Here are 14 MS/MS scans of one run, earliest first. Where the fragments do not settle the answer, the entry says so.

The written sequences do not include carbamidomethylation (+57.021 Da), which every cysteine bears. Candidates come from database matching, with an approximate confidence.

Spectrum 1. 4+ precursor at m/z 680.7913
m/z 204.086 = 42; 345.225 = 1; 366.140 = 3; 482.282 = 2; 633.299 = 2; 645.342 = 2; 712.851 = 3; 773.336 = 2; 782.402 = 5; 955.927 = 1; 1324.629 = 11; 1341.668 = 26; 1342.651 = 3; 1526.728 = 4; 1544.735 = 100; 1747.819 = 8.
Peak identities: y3 = 345.23; y4 = 482.28; y5 = 645.34; y6 = 782.40; HexNAc oxonium = 204.09; HexHexNAc oxonium = 366.14; Y0 = 1341.67; Y1 = 1544.74; Y2 = 1747.82
Candidates: {"SN(+1378.48)GTSIHYHGLR": 0.90}
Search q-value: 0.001
Protein's organism: Sordaria macrospora
Neutral mass: 2719.136 Da

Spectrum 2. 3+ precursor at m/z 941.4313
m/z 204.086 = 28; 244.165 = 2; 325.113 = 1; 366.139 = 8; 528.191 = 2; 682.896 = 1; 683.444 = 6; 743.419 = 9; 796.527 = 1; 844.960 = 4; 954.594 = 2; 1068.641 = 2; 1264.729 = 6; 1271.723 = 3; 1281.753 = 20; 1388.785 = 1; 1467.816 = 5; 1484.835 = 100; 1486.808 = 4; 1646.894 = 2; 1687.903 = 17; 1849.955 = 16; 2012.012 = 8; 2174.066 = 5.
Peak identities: y2 = 244.17; y6 = 683.44; y7 = 796.53; y9 = 954.59; y10 = 1068.64; HexNAc oxonium = 204.09; HexHexNAc oxonium = 366.14; Hex2HexNAc oxonium = 528.19; Y0 = 1281.75; Y1 = 1484.84; Y2 = 1687.90; Y3 = 1849.96; Y4 = 2012.01; Y5 = 2174.07
Candidates: {"NVN(+1540.53)GTLPLTKPK": 0.90}
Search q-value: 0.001
Protein's organism: Sordaria macrospora
Neutral mass: 2821.272 Da

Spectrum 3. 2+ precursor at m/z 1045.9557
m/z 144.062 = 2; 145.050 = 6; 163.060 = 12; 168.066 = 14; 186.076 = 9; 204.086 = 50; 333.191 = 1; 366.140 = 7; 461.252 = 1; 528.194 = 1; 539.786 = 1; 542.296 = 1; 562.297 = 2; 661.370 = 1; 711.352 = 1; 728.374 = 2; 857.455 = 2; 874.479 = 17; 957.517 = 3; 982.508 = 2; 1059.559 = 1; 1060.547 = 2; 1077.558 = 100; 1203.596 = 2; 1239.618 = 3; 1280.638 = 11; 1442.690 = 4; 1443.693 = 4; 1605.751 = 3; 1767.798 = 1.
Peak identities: y2 = 333.19; y3 = 461.25; y4 = 562.30; y5 = 661.37; b5 = 542.30; b6 = 728.37; b6-NH3 = 711.35; HexNAc-2H2O oxonium = 168.07; HexNAc-H2O oxonium = 186.08; HexNAc oxonium = 204.09; HexHexNAc oxonium = 366.14; Hex2HexNAc oxonium = 528.19; Y0 = 874.48; Y1 = 1077.56; Y2 = 1280.64; Y3 = 1442.69; Y3 isotope = 1443.69
Candidates: {"VN(+1216.42)VTQWK": 0.90}
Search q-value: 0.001
Protein's organism: Sordaria macrospora
Neutral mass: 2089.897 Da

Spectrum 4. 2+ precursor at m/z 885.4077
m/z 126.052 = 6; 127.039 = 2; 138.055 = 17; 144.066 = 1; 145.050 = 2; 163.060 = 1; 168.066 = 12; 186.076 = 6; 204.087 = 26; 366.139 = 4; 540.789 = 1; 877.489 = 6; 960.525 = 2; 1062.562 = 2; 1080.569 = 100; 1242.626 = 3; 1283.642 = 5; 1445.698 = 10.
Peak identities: none
Candidates: not identified
Neutral mass: 1768.801 Da

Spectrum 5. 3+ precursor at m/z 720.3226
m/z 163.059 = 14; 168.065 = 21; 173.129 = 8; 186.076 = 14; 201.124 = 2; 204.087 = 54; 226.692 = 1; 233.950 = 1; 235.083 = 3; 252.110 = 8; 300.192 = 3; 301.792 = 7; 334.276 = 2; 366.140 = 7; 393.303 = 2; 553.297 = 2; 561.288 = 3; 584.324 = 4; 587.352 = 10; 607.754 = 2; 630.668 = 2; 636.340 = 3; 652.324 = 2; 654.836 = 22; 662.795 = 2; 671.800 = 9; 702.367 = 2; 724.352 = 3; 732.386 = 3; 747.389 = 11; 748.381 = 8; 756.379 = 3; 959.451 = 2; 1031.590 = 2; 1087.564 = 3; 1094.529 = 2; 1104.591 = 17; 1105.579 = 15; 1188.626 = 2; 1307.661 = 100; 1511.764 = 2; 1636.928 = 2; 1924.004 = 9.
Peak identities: b2 = 201.12; b3 = 300.19; b5 = 584.32; b6 = 747.39; a2 = 173.13; HexNAc-2H2O oxonium = 168.07; HexNAc-H2O oxonium = 186.08; HexNAc oxonium = 204.09; HexHexNAc oxonium = 366.14; Y0 = 1104.59; Y1 = 1307.66
Candidates: {"SIVFHYPN(+1054.37)K": 0.90}
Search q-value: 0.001
Protein's organism: Sordaria macrospora
Neutral mass: 2157.946 Da

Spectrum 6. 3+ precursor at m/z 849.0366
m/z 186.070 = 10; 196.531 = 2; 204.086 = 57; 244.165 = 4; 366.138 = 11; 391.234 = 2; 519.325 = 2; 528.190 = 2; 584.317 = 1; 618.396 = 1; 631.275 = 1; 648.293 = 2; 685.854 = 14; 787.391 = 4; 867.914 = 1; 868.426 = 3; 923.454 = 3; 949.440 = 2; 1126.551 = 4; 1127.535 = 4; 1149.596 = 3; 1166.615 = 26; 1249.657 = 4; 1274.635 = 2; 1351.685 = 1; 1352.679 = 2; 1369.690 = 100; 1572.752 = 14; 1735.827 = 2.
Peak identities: y2 = 244.17; y3 = 391.23; y4 = 519.33; y5 = 618.40; b6 = 648.29; b8 = 923.45; b6-NH3 = 631.28; HexNAc oxonium = 204.09; HexHexNAc oxonium = 366.14; Hex2HexNAc oxonium = 528.19; Y3++ = 867.91; Y0 = 1166.62; Y1 = 1369.69; Y2 = 1572.75
Candidates: {"GN(+1378.48)FTEVKFPK": 0.90}
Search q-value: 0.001
Protein's organism: Sordaria macrospora
Neutral mass: 2544.088 Da

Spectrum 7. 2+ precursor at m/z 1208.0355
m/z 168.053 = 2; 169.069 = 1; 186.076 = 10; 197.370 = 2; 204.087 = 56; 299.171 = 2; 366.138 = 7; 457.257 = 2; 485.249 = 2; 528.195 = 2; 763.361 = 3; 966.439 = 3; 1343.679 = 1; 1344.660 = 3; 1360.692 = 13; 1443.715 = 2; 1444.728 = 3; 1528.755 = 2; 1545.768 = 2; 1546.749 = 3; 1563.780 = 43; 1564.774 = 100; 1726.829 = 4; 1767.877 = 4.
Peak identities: y7 = 763.36; b3 = 299.17; b4 = 485.25; a4 = 457.26; HexNAc-H2O oxonium = 186.08; HexNAc oxonium = 204.09; HexHexNAc oxonium = 366.14; Hex2HexNAc oxonium = 528.20; Y0 = 1360.69; Y1 = 1563.78
Candidates: {"LANWIGN(+1054.37)TTTNR": 0.90}
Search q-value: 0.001
Protein's organism: Sordaria macrospora
Neutral mass: 2414.056 Da

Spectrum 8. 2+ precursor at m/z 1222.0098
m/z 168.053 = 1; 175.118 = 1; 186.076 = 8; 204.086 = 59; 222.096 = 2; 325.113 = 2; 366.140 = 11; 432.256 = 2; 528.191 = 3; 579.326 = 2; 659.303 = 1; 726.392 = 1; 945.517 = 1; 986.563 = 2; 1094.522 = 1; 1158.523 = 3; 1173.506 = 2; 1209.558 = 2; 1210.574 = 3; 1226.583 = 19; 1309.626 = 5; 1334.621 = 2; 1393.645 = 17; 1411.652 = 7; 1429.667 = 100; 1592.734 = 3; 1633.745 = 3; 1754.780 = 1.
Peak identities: y1 = 175.12; y4 = 432.26; y5 = 579.33; y6 = 726.39; y10-H2O = 1094.52; HexNAc-H2O oxonium = 186.08; HexNAc oxonium = 204.09; HexHexNAc oxonium = 366.14; Hex2HexNAc oxonium = 528.19; Y0 = 1226.58; Y1 = 1429.67
Candidates: {"N(+1216.42)GTNNFFGTVR": 0.90}
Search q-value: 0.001
Protein's organism: Sordaria macrospora
Neutral mass: 2442.005 Da

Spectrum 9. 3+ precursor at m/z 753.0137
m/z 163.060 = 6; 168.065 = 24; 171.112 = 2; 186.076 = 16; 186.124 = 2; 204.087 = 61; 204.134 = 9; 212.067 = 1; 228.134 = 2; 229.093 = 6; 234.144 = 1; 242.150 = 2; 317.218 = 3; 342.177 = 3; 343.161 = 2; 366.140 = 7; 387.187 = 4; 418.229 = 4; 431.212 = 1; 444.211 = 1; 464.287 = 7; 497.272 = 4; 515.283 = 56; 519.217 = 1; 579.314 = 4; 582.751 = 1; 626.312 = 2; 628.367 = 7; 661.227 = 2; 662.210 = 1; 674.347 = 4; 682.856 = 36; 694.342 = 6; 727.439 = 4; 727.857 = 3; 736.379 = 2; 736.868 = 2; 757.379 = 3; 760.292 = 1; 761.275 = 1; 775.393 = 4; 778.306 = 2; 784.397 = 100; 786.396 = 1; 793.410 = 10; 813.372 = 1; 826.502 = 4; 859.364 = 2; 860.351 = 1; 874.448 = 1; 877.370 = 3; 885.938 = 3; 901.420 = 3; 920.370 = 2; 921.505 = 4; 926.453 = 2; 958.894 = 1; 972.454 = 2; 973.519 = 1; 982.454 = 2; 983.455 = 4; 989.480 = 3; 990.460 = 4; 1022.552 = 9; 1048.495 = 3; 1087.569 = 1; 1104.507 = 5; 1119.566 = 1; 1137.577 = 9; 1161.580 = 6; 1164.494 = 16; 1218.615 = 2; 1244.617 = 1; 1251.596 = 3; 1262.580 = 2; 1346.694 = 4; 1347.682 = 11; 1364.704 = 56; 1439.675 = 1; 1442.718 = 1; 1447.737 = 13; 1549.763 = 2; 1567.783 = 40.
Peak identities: y2 = 204.13; y3 = 317.22; y4 = 464.29; y5 = 579.31; y6 = 694.34; y7 = 793.41; y8 = 921.51; y9 = 1022.55; y10 = 1137.58; y11++ = 626.31; b2 = 228.13; b3 = 343.16; b4 = 444.21; b7 = 786.40; b8 = 901.42; b9 = 1048.50; b10 = 1161.58; y2-H2O = 186.12; y7-H2O = 775.39; y10-H2O = 1119.57; HexNAc-2H2O oxonium = 168.07; HexNAc-H2O oxonium = 186.08; HexNAc oxonium = 204.09; HexHexNAc oxonium = 366.14; Y0++ = 682.86; Y1++ = 784.40; Y2++ = 885.94; Y0 = 1364.70; Y1 = 1567.78; int. LG = 171.11
Candidates: {"LN(+892.32)DTKVDDFLGK": 0.90}
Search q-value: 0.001
Protein's organism: Sordaria macrospora
Neutral mass: 2256.019 Da

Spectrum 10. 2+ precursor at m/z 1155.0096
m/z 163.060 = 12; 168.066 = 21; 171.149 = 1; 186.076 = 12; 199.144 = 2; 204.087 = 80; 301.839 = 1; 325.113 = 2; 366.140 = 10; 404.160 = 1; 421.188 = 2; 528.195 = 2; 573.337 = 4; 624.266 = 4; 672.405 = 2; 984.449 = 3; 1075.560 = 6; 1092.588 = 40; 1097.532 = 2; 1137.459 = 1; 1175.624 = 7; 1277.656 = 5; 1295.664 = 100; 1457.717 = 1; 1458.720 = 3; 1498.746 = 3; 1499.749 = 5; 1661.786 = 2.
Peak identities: y3 = 421.19; b2 = 199.14; b5 = 573.34; b6 = 672.41; y3-NH3 = 404.16; a2 = 171.15; HexNAc-2H2O oxonium = 168.07; HexNAc-H2O oxonium = 186.08; HexNAc oxonium = 204.09; HexHexNAc oxonium = 366.14; Hex2HexNAc oxonium = 528.20; Y0 = 1092.59; Y1 = 1295.66; Y2 = 1498.75; Y2 isotope = 1499.75
Candidates: {"VVINFVCN(+1216.42)K": 0.90}
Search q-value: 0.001
Protein's organism: Sordaria macrospora
Neutral mass: 2308.005 Da

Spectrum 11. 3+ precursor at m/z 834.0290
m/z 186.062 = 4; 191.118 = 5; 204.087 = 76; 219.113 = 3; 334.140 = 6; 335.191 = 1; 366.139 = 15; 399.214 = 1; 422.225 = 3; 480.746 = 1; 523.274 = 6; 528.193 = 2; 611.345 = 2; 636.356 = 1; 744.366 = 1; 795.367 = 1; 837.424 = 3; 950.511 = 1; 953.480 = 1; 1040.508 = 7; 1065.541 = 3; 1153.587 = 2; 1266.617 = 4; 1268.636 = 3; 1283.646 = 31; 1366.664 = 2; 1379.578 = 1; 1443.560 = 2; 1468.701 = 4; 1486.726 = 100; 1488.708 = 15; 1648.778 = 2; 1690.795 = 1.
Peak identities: y3 = 335.19; y4 = 422.23; y5 = 523.27; y6 = 636.36; y8 = 837.42; y9 = 950.51; y10 = 1065.54; b2 = 219.11; b3 = 334.14; a2 = 191.12; HexNAc oxonium = 204.09; HexHexNAc oxonium = 366.14; Hex2HexNAc oxonium = 528.19; Y0 = 1283.65; Y1 = 1486.73
Candidates: {"AFDISN(+1216.42)LTSSTK": 0.90}
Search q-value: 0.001
Protein's organism: Sordaria macrospora
Neutral mass: 2499.065 Da

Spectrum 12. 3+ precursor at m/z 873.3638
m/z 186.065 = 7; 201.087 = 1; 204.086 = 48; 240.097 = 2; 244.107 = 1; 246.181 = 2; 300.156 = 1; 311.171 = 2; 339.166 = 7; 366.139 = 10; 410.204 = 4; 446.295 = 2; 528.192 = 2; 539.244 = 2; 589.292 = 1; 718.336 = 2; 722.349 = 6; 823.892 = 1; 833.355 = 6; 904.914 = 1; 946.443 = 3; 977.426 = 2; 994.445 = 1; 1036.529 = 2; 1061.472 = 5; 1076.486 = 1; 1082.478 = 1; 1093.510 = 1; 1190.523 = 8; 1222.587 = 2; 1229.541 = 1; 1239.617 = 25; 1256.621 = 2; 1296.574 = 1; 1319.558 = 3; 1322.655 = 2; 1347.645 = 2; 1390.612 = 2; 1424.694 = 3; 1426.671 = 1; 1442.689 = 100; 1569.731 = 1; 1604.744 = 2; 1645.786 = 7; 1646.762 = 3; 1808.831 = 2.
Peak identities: y2 = 246.18; y4 = 446.30; b2 = 244.11; b8 = 994.45; b9 = 1093.51; y9-NH3 = 1036.53; b8-NH3 = 977.43; b9-NH3 = 1076.49; HexNAc oxonium = 204.09; HexHexNAc oxonium = 366.14; Hex2HexNAc oxonium = 528.19; Y0 = 1239.62; Y1 = 1442.69; Y2 = 1645.79
Candidates: {"WGYSN(+1378.48)WTVVK": 0.90}
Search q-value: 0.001
Protein's organism: Sordaria macrospora
Neutral mass: 2617.070 Da

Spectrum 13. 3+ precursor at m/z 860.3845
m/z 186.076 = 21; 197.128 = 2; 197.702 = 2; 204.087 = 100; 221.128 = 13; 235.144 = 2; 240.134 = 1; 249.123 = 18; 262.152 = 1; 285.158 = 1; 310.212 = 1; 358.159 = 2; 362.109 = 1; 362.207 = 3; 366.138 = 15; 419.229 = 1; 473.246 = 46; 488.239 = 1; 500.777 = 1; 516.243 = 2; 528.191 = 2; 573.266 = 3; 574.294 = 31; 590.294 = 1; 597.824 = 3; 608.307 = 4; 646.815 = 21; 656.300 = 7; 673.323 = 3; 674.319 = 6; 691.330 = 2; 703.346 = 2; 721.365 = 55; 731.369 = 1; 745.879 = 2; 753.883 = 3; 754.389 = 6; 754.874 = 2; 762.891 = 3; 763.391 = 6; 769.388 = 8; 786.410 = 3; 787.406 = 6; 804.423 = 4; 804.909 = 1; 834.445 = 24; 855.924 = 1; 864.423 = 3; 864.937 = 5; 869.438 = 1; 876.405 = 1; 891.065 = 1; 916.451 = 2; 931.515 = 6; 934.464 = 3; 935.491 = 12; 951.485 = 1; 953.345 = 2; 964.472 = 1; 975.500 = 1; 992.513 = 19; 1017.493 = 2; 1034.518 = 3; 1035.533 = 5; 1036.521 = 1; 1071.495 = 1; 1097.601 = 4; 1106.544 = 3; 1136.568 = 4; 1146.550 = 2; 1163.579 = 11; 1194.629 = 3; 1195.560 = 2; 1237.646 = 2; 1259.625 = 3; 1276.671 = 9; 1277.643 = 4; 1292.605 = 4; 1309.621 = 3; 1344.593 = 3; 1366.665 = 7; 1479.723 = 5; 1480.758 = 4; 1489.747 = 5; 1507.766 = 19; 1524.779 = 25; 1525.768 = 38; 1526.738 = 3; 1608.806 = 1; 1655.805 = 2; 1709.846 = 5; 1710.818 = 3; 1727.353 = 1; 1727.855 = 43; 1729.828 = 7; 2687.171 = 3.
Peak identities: y2 = 262.15; y4 = 473.25; y5 = 574.29; y6 = 721.37; y7 = 834.45; y8 = 935.49; y9 = 992.51; y11 = 1163.58; y12 = 1276.67; b2 = 249.12; b3 = 362.21; b4 = 419.23; b6 = 590.29; b8 = 804.42; b9 = 951.49; y6-H2O = 703.35; y11-NH3 = 1146.55; y12-NH3 = 1259.63; b5-NH3 = 516.24; b6-NH3 = 573.27; b7-H2O = 673.32; b7-NH3 = 674.32; b8-H2O = 786.41; b9-NH3 = 934.46; b10-H2O = 1034.52; a2 = 221.13; HexNAc-H2O oxonium = 186.08; HexNAc oxonium = 204.09; HexHexNAc oxonium = 366.14; Hex2HexNAc oxonium = 528.19; Y0++ = 762.89; Y1++ = 864.42; Y0 = 1524.78; Y1 = 1727.86; int. LGN = 285.16
Candidates: {"TFLGN(+1054.37)GTIFTPNSR": 0.90}
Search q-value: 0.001
Protein's organism: Sordaria macrospora
Neutral mass: 2578.132 Da

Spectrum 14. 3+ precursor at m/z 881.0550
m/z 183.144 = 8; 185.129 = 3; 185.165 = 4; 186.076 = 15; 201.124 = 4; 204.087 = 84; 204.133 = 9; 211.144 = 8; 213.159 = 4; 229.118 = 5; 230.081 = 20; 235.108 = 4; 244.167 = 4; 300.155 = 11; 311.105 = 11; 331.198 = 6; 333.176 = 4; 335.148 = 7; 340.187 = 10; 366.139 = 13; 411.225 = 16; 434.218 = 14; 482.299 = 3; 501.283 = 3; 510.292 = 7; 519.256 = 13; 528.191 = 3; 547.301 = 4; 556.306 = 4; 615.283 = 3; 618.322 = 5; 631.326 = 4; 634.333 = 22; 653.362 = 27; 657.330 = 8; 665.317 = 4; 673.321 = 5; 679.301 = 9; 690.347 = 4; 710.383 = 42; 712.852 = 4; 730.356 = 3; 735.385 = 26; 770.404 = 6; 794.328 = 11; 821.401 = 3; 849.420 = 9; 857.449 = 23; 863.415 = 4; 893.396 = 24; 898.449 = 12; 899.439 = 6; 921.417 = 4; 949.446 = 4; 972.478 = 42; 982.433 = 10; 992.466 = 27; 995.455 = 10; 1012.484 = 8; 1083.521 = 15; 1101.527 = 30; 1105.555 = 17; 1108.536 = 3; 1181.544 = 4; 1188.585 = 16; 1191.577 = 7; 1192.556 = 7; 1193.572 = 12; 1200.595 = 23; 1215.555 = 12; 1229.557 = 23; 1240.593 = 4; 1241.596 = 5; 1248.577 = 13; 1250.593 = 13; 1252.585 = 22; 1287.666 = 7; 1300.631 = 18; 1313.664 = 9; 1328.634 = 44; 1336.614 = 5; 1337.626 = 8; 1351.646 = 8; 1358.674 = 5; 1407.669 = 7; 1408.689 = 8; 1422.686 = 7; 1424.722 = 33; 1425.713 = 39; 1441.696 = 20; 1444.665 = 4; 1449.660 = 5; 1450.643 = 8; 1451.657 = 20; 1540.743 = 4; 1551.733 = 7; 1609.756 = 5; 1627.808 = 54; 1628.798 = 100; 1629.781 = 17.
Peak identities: y2 = 335.15; y3 = 434.22; y4 = 547.30; y5 = 634.33; y6 = 735.39; y7 = 898.45; y8 = 1012.48; y10 = 1240.59; b2 = 185.13; b3 = 300.16; b6 = 690.35; b11 = 1250.59; y8-NH3 = 995.46; y9-NH3 = 1108.54; b6-NH3 = 673.32; HexNAc-H2O oxonium = 186.08; HexNAc oxonium = 204.09; HexHexNAc oxonium = 366.14; Hex2HexNAc oxonium = 528.19; Y0++ = 712.85; Y0 = 1424.72; Y1 = 1627.81; y10 isotope = 1241.60; Y1 isotope = 1628.80
Candidates: {"AIDLN(+1216.42)YTSIVCR": 0.90}
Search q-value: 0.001
Protein's organism: Sordaria macrospora
Neutral mass: 2640.143 Da

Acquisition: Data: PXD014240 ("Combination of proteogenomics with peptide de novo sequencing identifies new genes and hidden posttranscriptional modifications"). Species of origin: Sordaria macrospora. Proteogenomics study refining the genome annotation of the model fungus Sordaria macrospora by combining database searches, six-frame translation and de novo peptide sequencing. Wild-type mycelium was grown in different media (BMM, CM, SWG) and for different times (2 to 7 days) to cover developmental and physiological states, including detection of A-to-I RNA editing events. The proteins had been digested by trypsin.